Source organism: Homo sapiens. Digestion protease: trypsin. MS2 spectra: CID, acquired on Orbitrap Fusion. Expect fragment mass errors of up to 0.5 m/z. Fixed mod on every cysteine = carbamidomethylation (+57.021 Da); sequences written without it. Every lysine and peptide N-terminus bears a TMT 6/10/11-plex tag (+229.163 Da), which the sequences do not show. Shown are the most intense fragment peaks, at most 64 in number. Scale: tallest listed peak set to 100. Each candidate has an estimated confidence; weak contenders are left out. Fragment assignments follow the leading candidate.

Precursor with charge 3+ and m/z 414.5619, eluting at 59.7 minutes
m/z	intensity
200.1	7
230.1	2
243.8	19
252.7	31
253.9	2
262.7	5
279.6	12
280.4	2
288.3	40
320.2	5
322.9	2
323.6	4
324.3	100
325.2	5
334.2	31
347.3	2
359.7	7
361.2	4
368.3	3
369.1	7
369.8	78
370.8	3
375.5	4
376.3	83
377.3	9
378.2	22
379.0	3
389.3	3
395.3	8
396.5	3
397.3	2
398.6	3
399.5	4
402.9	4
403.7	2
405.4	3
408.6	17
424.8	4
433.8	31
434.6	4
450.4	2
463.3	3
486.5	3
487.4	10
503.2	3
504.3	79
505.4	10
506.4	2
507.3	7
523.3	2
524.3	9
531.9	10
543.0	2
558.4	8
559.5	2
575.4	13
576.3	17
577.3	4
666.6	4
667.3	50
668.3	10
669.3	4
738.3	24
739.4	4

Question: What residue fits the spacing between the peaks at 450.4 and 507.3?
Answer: Gap of 56.9 observed, consistent with residue mass 57.0 for glycine (G).

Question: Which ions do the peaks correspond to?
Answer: 252.7 y2^2 | 288.3 y3^2 | 334.2 b4^2 | 368.3 y4^2 | 369.8 b5^2 | 376.3 y1 | 377.3 y1 13C | 408.6 precursor-18^3 | 433.8 b6^2 | 450.4 b2 | 487.4 y2-17 | 504.3 y2 | 505.4 y2 13C | 507.3 b3 | 558.4 y3-17 | 559.5 y3-17 13C | 575.4 y3 | 667.3 b4 | 668.3 b4 13C | 738.3 b5 | 739.4 b5 13C

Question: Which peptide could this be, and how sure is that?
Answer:
#1 GYGCAQK (secure)

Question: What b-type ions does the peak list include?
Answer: b2, b3, b4, b5 and b6.

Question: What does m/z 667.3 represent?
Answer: Peak m/z 667.3 -> b4: the first 4 residues (GYGC), charge 1+.

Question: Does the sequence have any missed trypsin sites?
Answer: No site was missed.

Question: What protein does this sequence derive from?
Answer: Trypsin-2 (PRSS2, P07478), residues 217 to 223; it is shared, with other genes numbering 3.